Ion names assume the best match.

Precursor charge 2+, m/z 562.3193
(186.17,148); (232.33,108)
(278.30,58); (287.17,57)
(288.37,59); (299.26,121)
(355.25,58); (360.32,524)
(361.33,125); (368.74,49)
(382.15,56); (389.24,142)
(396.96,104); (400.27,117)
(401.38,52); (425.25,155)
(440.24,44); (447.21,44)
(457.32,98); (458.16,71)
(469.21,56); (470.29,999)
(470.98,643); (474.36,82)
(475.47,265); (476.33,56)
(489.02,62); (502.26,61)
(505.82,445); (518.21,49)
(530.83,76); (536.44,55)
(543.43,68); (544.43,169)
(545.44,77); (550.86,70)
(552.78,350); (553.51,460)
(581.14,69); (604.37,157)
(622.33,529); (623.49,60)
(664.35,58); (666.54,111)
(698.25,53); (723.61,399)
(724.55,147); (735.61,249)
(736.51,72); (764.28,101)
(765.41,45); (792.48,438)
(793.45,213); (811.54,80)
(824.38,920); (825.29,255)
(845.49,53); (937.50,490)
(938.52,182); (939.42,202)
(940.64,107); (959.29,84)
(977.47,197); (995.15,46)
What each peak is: y3 (360.32); y4 (475.47); y5 (622.33); y6 (735.61); y7 (792.48); y7++ (396.96); y8 (939.42); y8++ (470.29); y9++ (505.82); b4 (389.24); b5 (502.26); b7 (764.28); b9 (977.47); y4-H2O (457.32); y5-H2O (604.37); a5 (474.36); parent-H2O++ (553.51); y4 iso1 (476.33); y5 iso1 (623.49); b7 iso1 (765.41); y7 iso1 (793.45)
Putative IDs:
- IAFGLFDGRK - 99%
Modified residues: none
Molecular formula: C53H82N14O13
Mass error: +4.9 ppm
Matched intensity: 47%
Cleavages seen: 8 of 9
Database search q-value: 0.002
Protein: Uncharacterized protein (M408DRAFT_332880, A0A0C2W4E4)
Protein's organism: Serendipita vermifera
Measured neutral mass: 1122.624 Da

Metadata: The material is from Serendipita vermifera MAFF 305830. Recorded for this sample: method: 2D LC-MS/MS, LTQ Orbitrap. Digested with trypsin. Fragment masses are of low resolution, good to about 0.5 m/z.